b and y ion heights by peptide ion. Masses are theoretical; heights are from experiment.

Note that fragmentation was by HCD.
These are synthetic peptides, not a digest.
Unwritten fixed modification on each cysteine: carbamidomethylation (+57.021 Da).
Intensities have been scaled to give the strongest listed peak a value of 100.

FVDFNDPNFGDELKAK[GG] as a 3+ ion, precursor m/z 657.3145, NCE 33
874.463/100% <y7>
460.288/76% <y3>
362.171/54% <b3>
332.193/49% <y2>
573.372/48% <y4>
817.441/46% <y6>
247.144/45% <b2>
738.309/42% <b6>
616.817/41% <y10++>
1021.531/36% <y8>
1232.627/33% <y10>
261.156/32% <y1>
702.414/30% <y5>
949.405/23% <b8>
1135.574/12% <y9>
623.282/9% <b5>
509.239/7% <b4>
1347.654/5% <y11>
511.269/4% <y8++>
835.362/4% <b7>
674.331/3% <y11++>
409.224/2% <y6++>
731.352/2% <y12++>
1461.697/2% <y12>
287.190/1% <y4++>

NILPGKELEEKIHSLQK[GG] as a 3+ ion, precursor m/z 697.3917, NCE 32
875.478/100% <y14++>
228.134/80% <b2>
932.020/40% <y15++>
261.156/33% <y1>
341.218/26% <b3>
726.389/17% <y5>
826.952/12% <y13++>
589.330/11% <y4>
389.214/10% <y2>
1225.654/8% <y9>
1338.738/8% <y10>
502.298/7% <y3>
798.441/7% <y12++>
1096.611/7% <y8>
839.473/6% <y6>
967.568/6% <y7>
1467.780/5% <y11>
915.510/4% <b16++>
613.330/3% <y9++>
734.394/3% <y11++>
562.303/2% <b10++>
751.422/2% <b13++>

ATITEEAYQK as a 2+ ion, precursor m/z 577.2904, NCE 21
868.405/100% <y7>
491.248/62% <y8++>
981.489/41% <y8>
767.357/38% <y6>
173.092/28% <b2>
638.314/21% <y5>
387.224/17% <b4>
438.235/13% <y3>
147.113/10% <y1>
509.272/10% <y4>
541.772/10% <y9++>
275.171/6% <y2>
286.176/6% <b3>
716.346/5% <b7>
516.266/4% <b5>
1007.468/4% <b9>
434.706/3% <y7++>
645.309/3% <b6>
879.409/3% <b8>
1082.536/1% <y9>

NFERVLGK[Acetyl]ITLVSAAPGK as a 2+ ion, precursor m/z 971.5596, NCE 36
301.187/100% <y3>
204.134/29% <y2>
600.840/22% <b10++>
986.542/19% <b8>
1641.932/16% <b15>
147.113/13% <y1>
1200.674/13% <b10>
1313.758/13% <b11>
372.224/12% <y4>
759.415/11% <b6>
1099.626/11% <b9>
1570.895/9% <b14>
547.262/7% <b4>
530.293/4% <y6>
816.436/4% <b7>
550.317/3% <b9++>
1412.826/3% <b12>
262.119/2% <b2>
391.161/2% <b3>
646.331/2% <b5>

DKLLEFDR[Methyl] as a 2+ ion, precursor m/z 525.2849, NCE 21
693.357/100% <y5>
806.441/100% <y6>
580.273/62% <y4>
244.129/55% <b2>
467.771/51% <y7++>
357.213/41% <b3>
470.297/28% <b4>
451.230/27% <y3>
189.135/22% <y1>
861.435/17% <b7>
599.340/13% <b5>
304.162/4% <y2>
403.724/2% <y6++>
746.408/1% <b6>

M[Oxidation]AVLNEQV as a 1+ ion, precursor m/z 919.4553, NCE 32
318.148/100% <b3>
219.080/57% <b2>
246.145/13% <y2>
674.318/13% <b6>
431.232/12% <b4>
545.275/6% <b5>
489.230/4% <y4>
602.314/4% <y5>
375.187/3% <y3>
701.383/1% <y6>

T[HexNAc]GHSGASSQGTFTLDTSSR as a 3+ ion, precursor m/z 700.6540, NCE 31
869.903/100% <y17++>
450.231/62% <y4>
779.389/58% <y7>
565.258/45% <y5>
926.458/43% <y8>
1084.527/37% <y10>
678.342/30% <y6>
1386.650/29% <y13>
1514.708/25% <y15>
1299.618/24% <y12>
1601.740/21% <y16>
1212.585/14% <y11>
175.119/8% <y1>
898.414/8% <y18++>
801.374/6% <y16++>
1027.505/6% <y9>
262.151/4% <y2>

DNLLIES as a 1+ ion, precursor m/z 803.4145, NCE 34
343.161/100% <b3>
230.077/69% <b2>
456.245/21% <b4>
235.092/2% <y2>
569.329/2% <b5>
348.177/1% <y3>

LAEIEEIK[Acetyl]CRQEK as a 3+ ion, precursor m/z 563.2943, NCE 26
752.377/100% <y11++>
787.896/64% <y12++>
687.856/35% <y10++>
631.314/31% <y9++>
185.128/17% <b2>
314.171/7% <b3>
566.793/7% <y8++>
502.271/4% <y7++>
890.451/3% <y6>
147.113/2% <y1>
445.729/2% <y6++>

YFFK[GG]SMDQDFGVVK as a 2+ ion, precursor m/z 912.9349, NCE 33
1125.525/100% <y10>
311.139/47% <b2>
1038.492/31% <y9>
549.340/30% <y5>
246.181/27% <y2>
907.452/24% <y8>
1367.662/21% <y11>
402.271/19% <y4>
792.425/17% <y7>
147.113/15% <y1>
757.869/15% <y12++>
684.335/12% <y11++>
1514.731/12% <y12>
664.366/11% <y6>
700.345/8% <b4>
345.250/6% <y3>
458.207/6% <b3>
787.377/3% <b5>
831.403/3% <y13++>
918.418/2% <b6>
1480.620/2% <b11>